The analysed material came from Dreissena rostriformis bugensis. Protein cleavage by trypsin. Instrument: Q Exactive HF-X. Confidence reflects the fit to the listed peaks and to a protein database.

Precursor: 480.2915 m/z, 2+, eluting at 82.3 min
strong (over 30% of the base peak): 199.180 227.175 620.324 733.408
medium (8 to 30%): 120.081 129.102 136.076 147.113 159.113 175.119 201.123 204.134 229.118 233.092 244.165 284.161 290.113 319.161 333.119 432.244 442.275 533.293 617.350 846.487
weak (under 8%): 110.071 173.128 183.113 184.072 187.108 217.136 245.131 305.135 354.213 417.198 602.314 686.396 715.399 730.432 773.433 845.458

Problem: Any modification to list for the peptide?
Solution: None.

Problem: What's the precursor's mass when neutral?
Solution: It comes to 958.568 Da, via (m/z − 1.00728) × 2.

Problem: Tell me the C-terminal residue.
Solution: Lysine, K.

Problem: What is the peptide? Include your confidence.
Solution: {"LLISTLDGK": 0.99}

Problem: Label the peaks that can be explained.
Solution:
199.180  a2
733.408  y7
620.324  y6
227.175  b2
319.161  y3
204.134  y2
129.102  y1-H2O
533.293  y5
201.123  internal IS
229.118  internal LD
432.244  y4
846.487  y8
147.113  y1
183.113  internal IS-H2O
187.108  y2-NH3
417.198  internal STLD
715.399  y7-H2O
173.128  internal IS-CO
602.314  y6-H2O